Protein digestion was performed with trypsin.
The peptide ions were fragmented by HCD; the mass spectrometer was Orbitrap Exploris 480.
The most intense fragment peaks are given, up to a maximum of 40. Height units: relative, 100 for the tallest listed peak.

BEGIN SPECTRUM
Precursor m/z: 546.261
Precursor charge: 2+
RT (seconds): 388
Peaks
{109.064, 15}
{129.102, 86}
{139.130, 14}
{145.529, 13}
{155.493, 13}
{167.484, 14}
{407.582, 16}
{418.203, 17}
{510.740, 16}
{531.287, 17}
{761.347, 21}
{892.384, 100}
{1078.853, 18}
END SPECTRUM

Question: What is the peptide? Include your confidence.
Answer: AKMDDLNER, almost certain

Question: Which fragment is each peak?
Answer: 418.20 = y3; 510.74 = y8^2; 531.29 = y4; 761.35 = y6; 892.38 = y7

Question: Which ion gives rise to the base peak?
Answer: m/z 892.384 represents y7, namely the last 7 residues (MDDLNER), charge 1+.